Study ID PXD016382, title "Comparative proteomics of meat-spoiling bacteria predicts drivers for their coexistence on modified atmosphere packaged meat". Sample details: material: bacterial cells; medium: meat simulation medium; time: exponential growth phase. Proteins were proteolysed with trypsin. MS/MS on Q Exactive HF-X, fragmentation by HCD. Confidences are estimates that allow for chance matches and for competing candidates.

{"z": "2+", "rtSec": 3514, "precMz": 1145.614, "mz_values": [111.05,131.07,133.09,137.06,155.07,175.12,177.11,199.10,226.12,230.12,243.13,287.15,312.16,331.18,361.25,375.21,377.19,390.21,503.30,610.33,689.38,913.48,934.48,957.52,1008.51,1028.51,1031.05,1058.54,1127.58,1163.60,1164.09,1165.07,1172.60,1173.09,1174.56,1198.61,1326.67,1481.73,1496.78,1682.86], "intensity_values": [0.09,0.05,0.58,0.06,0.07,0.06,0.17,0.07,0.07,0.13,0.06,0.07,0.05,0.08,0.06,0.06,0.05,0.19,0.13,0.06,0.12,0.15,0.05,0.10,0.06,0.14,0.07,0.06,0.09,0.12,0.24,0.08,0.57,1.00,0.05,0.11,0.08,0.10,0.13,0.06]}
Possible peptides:
  TQFPQLTTEVAENEELVTLK | about even
Observed mass: 2289.213 Da
Peak identities: [(361.25, "y3"), (957.52, "y17++"), (1031.05, "y18++"), (230.12, "b2"), (377.19, "b3"), (1028.51, "b9-H2O"), (1127.58, "b10-H2O")]